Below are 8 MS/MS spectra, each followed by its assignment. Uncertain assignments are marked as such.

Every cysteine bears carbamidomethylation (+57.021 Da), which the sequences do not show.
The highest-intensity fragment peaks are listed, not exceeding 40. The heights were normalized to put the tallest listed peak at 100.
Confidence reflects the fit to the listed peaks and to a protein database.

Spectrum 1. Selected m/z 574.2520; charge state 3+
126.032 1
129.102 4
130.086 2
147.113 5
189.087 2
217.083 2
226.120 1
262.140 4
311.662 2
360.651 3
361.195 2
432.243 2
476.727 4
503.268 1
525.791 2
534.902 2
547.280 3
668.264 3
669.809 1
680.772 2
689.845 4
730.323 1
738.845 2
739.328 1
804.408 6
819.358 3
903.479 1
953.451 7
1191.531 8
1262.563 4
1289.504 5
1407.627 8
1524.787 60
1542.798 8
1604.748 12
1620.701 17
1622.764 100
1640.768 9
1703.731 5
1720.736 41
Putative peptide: RGS[Phospho]RNS[Phospho]VGSLDAVDK [fairly high, 90%]
Ions assigned:
  147.113 y1 +K
  262.140 y2 +D
  432.243 y4 +AV
  547.280 y5 +D
  804.408 y8 +GSL
  903.479 y9 +V
  1289.504 b11
  680.772 b12(2+) +A
  129.102 y1-18
  130.086 y1-17
  360.651 b6-98(2+)
  819.358 b7-98
  1191.531 b11-98
  1262.563 b12-98
  1720.736 parent

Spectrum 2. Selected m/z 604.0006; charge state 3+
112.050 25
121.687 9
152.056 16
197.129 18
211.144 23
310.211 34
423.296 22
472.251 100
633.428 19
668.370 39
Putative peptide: LPVIPILTQS[Phospho]PVPAER [medium, 80%]; or LPVIPILT[Phospho]QSPVPAER [very low, 10%]
The fragments leave the site open.
Ions assigned (first sequence):
  472.251 y4
  668.370 y6 +PV
  211.144 b2 +LP
  310.211 b3 +V
  423.296 b4 +I
  633.428 b6 +PI
  197.129 internal PV

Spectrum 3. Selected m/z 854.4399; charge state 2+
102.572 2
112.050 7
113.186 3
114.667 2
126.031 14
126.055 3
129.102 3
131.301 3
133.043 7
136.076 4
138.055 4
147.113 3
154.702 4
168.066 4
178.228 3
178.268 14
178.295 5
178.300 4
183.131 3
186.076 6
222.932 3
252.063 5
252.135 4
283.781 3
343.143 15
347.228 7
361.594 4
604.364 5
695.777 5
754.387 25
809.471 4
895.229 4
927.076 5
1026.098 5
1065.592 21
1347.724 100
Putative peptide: LSCPGQSNFLTGVSIK [fairly high, 90%]
Ions assigned:
  147.113 y1 +K
  347.228 y3 +SI
  604.364 y6 +TGV
  1065.592 y10
  1347.724 y13 +PGQ
  754.387 y14(2+) +C
  129.102 y1-18
  343.143 b3-18
  133.043 imm(C(cam))

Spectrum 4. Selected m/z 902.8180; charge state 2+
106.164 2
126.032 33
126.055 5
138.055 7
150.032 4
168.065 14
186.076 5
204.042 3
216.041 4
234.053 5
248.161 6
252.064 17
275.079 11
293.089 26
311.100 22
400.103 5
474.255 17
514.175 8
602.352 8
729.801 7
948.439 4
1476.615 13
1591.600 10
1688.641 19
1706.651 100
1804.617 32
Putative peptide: DDES[Phospho]DDDDTDKPETK [low, 55%]; or DDESDDDDT[Phospho]DKPETK [very low, 35%]
The fragments leave the site open.
Ions assigned (first sequence):
  248.161 y2 +TK
  474.255 y4 +PE
  602.352 y5 +K
  1476.615 y13-98
  1591.600 y14-98
  1804.617 parent

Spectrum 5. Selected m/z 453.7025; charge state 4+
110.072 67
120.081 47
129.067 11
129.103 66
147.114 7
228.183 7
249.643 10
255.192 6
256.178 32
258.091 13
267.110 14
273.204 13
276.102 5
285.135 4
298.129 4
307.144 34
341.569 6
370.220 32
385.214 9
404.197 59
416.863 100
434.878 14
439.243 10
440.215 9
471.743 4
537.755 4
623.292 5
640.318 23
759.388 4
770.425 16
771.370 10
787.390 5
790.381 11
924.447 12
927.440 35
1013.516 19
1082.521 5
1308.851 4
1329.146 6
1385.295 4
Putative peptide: RVNS[Phospho]SNFHEEKPCK [medium, 70%]; or RVNSS[Phospho]NFHEEKPCK [very low, 25%]
The fragments leave the site open.
Ions assigned (first sequence):
  147.114 y1 +K
  307.144 y2 +C
  404.197 y3 +P
  790.381 y6 +EEK
  927.440 y7 +H
  537.755 y8(2+) +F
  256.178 b2 +RV
  370.220 b3 +N
  129.103 y1-18
  439.243 b4-98
  640.318 b6-98
  787.390 b7-98
  924.447 b8-98
  228.183 a2
  258.091 internal PC
  267.110 internal HE
  285.135 internal FH
  110.072 imm(H)
  120.081 imm(F)

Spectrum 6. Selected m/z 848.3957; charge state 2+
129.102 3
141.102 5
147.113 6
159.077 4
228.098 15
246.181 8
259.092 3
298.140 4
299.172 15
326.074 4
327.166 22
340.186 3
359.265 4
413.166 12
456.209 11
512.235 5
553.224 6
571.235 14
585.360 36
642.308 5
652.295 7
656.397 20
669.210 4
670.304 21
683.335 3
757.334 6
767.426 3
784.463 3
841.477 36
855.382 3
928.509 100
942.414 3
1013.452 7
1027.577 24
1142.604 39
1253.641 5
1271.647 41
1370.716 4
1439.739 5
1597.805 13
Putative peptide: SAS[Phospho]VEDVSGQAPEIVK [fairly high, 90%]; or S[Phospho]ASVEDVSGQAPEIVK [very low, 5%]
The fragments leave the site open.
Ions assigned (first sequence):
  147.113 y1 +K
  246.181 y2 +V
  359.265 y3 +I
  585.360 y5 +PE
  656.397 y6 +A
  784.463 y7 +Q
  841.477 y8 +G
  928.509 y9 +S
  1027.577 y10 +V
  1142.604 y11 +D
  1271.647 y12 +E
  1370.716 y13 +V
  159.077 b2 +SA
  326.074 b3 +S[Phospho]
  669.210 b6 +VED
  129.102 y1-18
  767.426 y7-17
  1253.641 y12-18
  1439.739 y14-98
  228.098 b3-98
  327.166 b4-98
  456.209 b5-98
  571.235 b6-98
  670.304 b7-98
  757.334 b8-98
  942.414 b10-98
  1013.452 b11-98
  298.140 internal APE
  340.186 internal PEI

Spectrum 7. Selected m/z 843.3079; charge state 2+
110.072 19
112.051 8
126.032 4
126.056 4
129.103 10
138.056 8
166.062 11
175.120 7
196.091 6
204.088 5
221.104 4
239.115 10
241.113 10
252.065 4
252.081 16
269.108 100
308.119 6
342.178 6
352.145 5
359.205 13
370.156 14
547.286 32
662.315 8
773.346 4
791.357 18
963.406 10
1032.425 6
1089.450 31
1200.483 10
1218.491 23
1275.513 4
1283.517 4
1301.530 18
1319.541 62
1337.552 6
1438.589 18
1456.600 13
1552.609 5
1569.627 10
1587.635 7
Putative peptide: MHTEGS[Phospho]GDEDSTPSR [high, 99%]
Ions assigned:
  175.120 y1 +R
  359.205 y3 +PS
  547.286 y5 +ST
  662.315 y6 +D
  791.357 y7 +E
  963.406 y9 +GD
  269.108 b2 +MH
  370.156 b3 +T
  342.178 y3-17
  773.346 y7-18
  1032.425 y10-98
  1089.450 y11-98
  1218.491 y12-98
  1319.541 y13-98
  1456.600 y14-98
  352.145 b3-18
  241.113 a2
  221.104 internal HT-18
  239.115 internal HT
  110.072 imm(H)

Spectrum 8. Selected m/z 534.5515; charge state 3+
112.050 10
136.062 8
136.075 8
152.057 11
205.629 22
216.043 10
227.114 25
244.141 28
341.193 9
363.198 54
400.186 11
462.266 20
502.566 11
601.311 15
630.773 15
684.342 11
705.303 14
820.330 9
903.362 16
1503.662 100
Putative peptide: SRPPYT[Phospho]DY[Phospho]VSTR [high, 98%]
Ions assigned:
  363.198 y3 +STR
  462.266 y4 +V
  705.303 y5 +Y[Phospho]
  820.330 y6 +D
  244.141 b2 +SR
  341.193 b3 +P
  601.311 b5 +PY
  903.362 y7-98
  630.773 y10-98(2+)
  227.114 b2-17
  684.342 b6-98
  400.186 b7-98(2+)
  136.075 imm(Y)
  216.043 imm(Y(ph))

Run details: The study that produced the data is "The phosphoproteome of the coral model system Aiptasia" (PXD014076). The sample was obtained from Exaiptasia diaphana. The digest was prepared with trypsin. The peak lists were processed by MaxQuant, which moves fragments of known charge to their 1+ m/z.